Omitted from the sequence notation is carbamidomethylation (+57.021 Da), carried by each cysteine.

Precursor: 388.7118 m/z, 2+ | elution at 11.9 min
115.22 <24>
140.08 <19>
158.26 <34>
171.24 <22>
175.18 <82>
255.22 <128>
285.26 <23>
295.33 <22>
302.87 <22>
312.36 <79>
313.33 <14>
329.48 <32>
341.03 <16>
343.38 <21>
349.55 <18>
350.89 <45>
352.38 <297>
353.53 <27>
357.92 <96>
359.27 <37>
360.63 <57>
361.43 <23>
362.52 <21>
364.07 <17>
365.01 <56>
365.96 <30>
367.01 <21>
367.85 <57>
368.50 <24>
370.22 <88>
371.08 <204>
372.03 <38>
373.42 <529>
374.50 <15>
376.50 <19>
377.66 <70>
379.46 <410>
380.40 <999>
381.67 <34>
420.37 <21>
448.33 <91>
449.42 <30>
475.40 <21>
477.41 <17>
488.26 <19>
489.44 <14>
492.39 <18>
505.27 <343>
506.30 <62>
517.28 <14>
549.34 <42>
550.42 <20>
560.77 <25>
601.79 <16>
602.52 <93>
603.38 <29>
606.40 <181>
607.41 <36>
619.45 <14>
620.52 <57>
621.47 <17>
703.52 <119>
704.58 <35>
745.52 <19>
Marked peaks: {"175.18": "y1 +R", "549.34": "y5", "606.40": "y6 +G", "285.26": "b3 +R[Methyl]GG", "448.33": "b4 +Y", "505.27": "b5 +G", "602.52": "b6 +P", "255.22": "y2-NH3", "379.46": "precursor-H2O 2+", "449.42": "b4 iso1", "506.30": "b5 iso1", "550.42": "y5 iso1", "603.38": "b6 iso1", "607.41": "y6 iso1"}
Interpretation: R[Methyl]GGYGPR (confident)
Modifications: methylation on R1
Molecular formula: C33H53N13O9
Precursor error: +0.2 ppm
Backbone bonds with an ion: 6 of 6
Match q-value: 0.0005
Taxon: Homo sapiens
Order taken from the database: none

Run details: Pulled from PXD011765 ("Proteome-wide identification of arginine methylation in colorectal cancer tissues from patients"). Taxon: Homo sapiens. Experimental condition: material: colon tumour tissue, pooled from 10 patients; clinical group: colorectal cancer stage II and III. The sample was digested using trypsin. Note that the data were acquired on LTQ Orbitrap Velos with CID fragmentation. Fragment m/z values are accurate only to about 0.5.